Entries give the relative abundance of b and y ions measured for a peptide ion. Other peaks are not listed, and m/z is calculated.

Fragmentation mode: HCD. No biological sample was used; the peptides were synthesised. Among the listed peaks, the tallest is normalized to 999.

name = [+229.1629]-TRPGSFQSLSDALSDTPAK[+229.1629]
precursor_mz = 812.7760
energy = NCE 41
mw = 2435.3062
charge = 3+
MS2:
272.686 70 y3++
331.218 10 b1+
364.716 10 b5++
376.276 270 y1+
438.250 20 b6++
447.313 180 y2+
487.319 40 b2+
502.280 110 b7++
544.366 579 y3+
545.796 180 b8++
602.338 90 b9++
645.413 260 y4+
645.854 90 b10++
703.367 999 b11++
728.425 20 b5+
738.886 150 b12++
760.440 80 y5+
781.417 20 y13++
795.428 30 b13++
847.472 230 y6+
875.494 30 b6+
896.457 40 b15++
960.556 50 y7+
1003.552 40 b7+
1031.593 20 y8+
1090.584 50 b8+
1146.620 10 y9+
1203.668 10 b9+
1233.652 20 y10+
1290.700 10 b10+
1405.727 180 b11+
1476.764 30 b12+
1561.827 30 y13+
1791.907 20 b15+

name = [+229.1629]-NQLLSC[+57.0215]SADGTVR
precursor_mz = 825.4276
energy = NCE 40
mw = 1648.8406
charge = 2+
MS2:
175.119 430 y1+
274.187 60 y2+
344.213 370 b1+
375.235 20 y3+
432.257 999 y4+
472.272 559 b2+
547.283 30 y5+
585.356 370 b3+
618.321 30 y6+
698.440 190 b4+
705.353 40 y7+
785.472 80 b5+
865.383 30 y8+
945.503 30 b6+
952.415 70 y9+
1032.535 20 b7+
1065.499 60 y10+
1178.583 30 y11+
1218.599 30 b9+
1275.620 10 b10+
1306.642 20 y12+

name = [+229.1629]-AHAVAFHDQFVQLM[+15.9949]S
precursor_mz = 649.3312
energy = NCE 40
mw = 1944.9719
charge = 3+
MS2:
106.050 30 y1+
219.637 60 b2++
253.085 360 y2+
255.155 80 b3++
301.207 150 b1+
304.690 80 b4++
340.208 200 b5++
366.169 20 y3+
413.742 30 b6++
438.266 220 b2+
482.272 180 b7++
509.303 340 b3+
539.785 879 b8++
603.815 999 b9++
608.372 340 b4+
677.349 549 b10++
679.409 410 b5+
726.883 120 b11++
790.912 40 b12++
826.477 340 b6+
963.536 40 b7+

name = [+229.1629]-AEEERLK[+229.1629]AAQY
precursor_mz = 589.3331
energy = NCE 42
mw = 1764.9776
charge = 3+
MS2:
182.081 220 y1+
301.207 350 b1+
310.140 70 y2+
422.722 130 b5++
430.250 749 b2+
539.832 120 y7++
559.292 999 b3+
604.353 310 y8++
657.893 30 b7++
668.875 150 y9++
688.335 490 b4+
693.411 60 b8++
728.930 70 b9++
733.396 90 y10++
809.472 140 y5+
922.556 150 y6+
957.520 350 b6+

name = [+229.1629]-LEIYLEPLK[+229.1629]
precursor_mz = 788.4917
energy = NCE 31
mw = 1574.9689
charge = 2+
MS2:
343.254 240 b1+
376.276 260 y1+
472.297 420 b2+
489.360 20 y2+
585.381 410 b3+
586.413 999 y3+
715.455 280 y4+
748.444 340 b4+
828.539 270 y5+
861.528 330 b5+
990.571 789 b6+
991.603 549 y6+
1087.624 30 b7+
1104.687 220 y7+
1200.708 90 b8+
1233.729 210 y8+

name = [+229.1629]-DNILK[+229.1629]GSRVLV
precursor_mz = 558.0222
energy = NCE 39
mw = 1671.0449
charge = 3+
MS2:
118.086 182 y1+
231.170 272 y2+
345.197 818 b1+
459.240 726 b2+
521.837 999 b5++
550.347 272 b6++
550.871 272 y8++
572.324 726 b3+
593.863 454 b7++
607.413 182 y9++
630.393 363 y6+
664.435 908 y10++
685.408 272 b4+
721.448 91 b9++
987.651 91 y7+

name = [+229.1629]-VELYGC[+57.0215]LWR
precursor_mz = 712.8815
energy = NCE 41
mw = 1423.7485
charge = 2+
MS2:
175.119 999 y1+
329.239 470 b1+
361.198 150 y2+
458.281 889 b2+
474.282 80 y3+
571.365 769 b3+
634.313 60 y4+
691.334 170 y5+
734.429 390 b4+
791.450 480 b5+
854.398 160 y6+
951.481 460 b6+
967.482 310 y7+
1064.565 70 b7+
1096.524 310 y8+

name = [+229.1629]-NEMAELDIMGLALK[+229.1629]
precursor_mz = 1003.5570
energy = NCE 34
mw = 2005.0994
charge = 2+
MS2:
344.213 190 b1+
376.276 999 y1+
473.256 330 b2+
489.360 350 y2+
560.397 370 y3+
604.296 270 b3+
673.481 120 y4+
675.333 220 b4+
730.502 300 y5+
804.376 370 b5+
861.543 260 y6+
917.460 170 b6+
974.627 310 y7+
1032.487 539 b7+
1089.654 150 y8+
1145.571 180 b8+
1202.738 110 y9+
1276.611 100 b9+
1331.781 60 y10+
1333.633 80 b10+
1402.818 60 y11+
1446.717 60 b11+
1517.754 60 b12+
1533.858 60 y12+

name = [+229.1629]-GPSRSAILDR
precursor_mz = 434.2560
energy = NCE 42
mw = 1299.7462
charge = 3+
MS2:
175.119 999 y1+
202.119 20 y3++
287.192 300 b1+
290.146 90 y2+
314.192 110 b4++
357.708 70 b5++
384.244 20 b2+
393.227 170 b6++
403.230 210 y3+
415.746 10 y7++
449.769 130 b7++
459.262 10 y8++
471.276 110 b3+
506.311 40 b8++
507.788 30 y9++
516.314 140 y4+
563.825 100 b9++
587.351 100 y5+
674.383 140 y6+
714.410 10 b5+
785.447 10 b6+
898.531 20 b7+

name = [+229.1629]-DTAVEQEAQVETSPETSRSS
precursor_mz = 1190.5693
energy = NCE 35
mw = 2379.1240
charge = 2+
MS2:
345.197 719 b1+
349.183 60 y3+
436.215 120 y4+
446.245 480 b2+
517.282 999 b3+
537.263 380 y5+
616.350 889 b4+
666.305 30 y6+
745.393 719 b5+
763.358 529 y7+
850.390 260 y8+
873.452 400 b6+
951.438 470 y9+
1002.494 569 b7+
1073.531 320 b8+
1080.480 360 y10+
1094.532 130 b18++
1138.048 100 b19++
1179.549 220 y11+
1201.590 380 b9+
1300.658 210 b10+
1307.607 140 y12+
1378.645 350 y13+
1429.701 160 b11+
1507.687 160 y14+
1530.749 50 b12+
1635.746 160 y15+
1764.788 160 y16+
1843.876 10 b15+
1863.857 60 y17+

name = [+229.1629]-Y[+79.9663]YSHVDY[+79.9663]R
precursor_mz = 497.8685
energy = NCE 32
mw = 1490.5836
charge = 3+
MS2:
175.119 350 y1+
385.155 270 y5++
418.149 999 y2+
428.671 70 y6++
430.681 500 b4++
473.200 160 b1+
480.215 90 b5++
533.176 789 y3+
537.728 440 b6++
632.244 879 y4+
636.263 180 b2+
659.243 140 b7++
723.295 340 b3+
769.303 90 y5+
860.354 80 b4+

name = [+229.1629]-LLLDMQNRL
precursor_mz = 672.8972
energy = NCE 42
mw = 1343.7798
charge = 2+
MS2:
288.203 100 y2+
343.254 609 b1+
402.246 60 y3+
456.338 440 b2+
569.422 190 b3+
661.345 639 y5+
684.449 999 b4+
776.372 130 y6+
815.490 140 b5+
889.456 180 y7+
943.548 90 b6+
1002.540 210 y8+
1057.591 80 b7+